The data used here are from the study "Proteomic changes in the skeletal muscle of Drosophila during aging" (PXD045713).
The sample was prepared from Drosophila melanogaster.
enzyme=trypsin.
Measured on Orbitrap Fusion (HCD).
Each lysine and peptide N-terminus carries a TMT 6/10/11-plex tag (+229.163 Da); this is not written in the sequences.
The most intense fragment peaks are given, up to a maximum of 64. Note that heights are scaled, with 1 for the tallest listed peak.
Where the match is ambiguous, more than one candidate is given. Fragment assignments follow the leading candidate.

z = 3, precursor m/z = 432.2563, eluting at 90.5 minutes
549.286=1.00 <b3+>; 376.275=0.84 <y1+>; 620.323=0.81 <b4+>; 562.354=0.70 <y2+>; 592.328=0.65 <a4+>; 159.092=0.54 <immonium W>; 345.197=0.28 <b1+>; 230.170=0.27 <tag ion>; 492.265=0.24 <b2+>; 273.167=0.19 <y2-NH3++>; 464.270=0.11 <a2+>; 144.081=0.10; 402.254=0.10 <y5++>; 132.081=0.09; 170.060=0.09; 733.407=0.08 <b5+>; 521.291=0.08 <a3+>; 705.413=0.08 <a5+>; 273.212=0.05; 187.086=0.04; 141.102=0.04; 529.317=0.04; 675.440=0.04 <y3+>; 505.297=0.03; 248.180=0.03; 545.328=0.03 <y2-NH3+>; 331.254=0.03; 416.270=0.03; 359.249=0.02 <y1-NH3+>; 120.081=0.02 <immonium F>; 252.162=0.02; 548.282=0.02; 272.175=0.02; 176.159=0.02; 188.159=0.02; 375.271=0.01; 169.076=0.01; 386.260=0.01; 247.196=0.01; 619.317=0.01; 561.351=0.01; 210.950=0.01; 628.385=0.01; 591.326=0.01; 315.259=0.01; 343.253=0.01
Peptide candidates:
1) DFGALWK 99%
Modifications: only the fixed ones
Calculated monoisotopic mass: 1293.7487 Da
Share of listed intensity explained: 89%
Taxon: Drosophila melanogaster
Observed mass: 1293.747 Da